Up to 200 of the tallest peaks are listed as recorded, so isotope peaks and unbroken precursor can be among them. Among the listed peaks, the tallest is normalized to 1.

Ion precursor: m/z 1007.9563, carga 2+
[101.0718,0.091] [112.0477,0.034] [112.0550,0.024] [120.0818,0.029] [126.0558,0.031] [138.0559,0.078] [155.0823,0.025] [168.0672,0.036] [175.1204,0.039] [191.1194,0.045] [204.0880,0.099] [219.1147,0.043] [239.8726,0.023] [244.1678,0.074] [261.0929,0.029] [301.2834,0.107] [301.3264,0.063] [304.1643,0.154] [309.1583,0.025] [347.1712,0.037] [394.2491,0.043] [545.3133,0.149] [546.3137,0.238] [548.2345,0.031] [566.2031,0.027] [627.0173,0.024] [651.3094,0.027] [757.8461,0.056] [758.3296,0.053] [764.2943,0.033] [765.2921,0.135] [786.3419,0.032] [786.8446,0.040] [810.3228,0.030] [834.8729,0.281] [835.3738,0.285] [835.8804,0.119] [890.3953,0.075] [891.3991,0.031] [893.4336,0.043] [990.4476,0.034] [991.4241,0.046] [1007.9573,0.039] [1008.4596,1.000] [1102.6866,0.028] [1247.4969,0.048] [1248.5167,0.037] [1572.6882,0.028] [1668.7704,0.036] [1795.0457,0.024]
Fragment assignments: 175.12 y_1; 304.16 y_2; 548.23 y_4; 810.32 y_6; 1247.50 y_11; 757.85 y_14^2+; 786.34 y_15^2+; 834.87 y_16^2+; 219.11 b_2; 347.17 b_3; 890.40 y_17-17^2+; 191.12 a_2; 1007.96 precursor^2+; 309.16 internal PGPG; 101.07 imm(Q); 120.08 imm(F); 786.84 y_15^2+ isotope; 835.37 y_16^2+ isotope; 835.88 y_16^2+ 2nd isotope
Matches:
#1 AFQPGPGIGGDAHFDEDER (good, 90%)
Calculated mass: 2013.8817 Da
Precursor mass error: +8.1 ppm
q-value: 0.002
Protein's organism: Homo sapiens
Peptide ends: one end was not made by the enzyme
Order not shown by the fragments: A1-F2, P6-I8, G9-H13, F14-D15, E16-D17

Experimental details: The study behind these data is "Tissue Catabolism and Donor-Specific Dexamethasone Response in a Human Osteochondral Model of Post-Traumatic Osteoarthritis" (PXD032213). Material from Homo sapiens was analysed. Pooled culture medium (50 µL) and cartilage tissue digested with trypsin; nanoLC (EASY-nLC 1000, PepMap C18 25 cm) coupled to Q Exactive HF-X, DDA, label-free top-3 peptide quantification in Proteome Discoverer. Experimental condition: material: explant culture medium; clinical group: normal (Collins grade 0-1); treatment: mechanical injury + TNF-alpha/IL-6/sIL-6R; dose: 60% strain impact; 25 ng/mL TNF-alpha + 50 ng/mL IL-6 + 250 ng/mL sIL-6R; time: pooled medium days 3-21; medium: low-glucose phenol red-free DMEM. For digestion, trypsin was used. The fragmentation method was HCD, and the measurements were made on Q Exactive HF-X.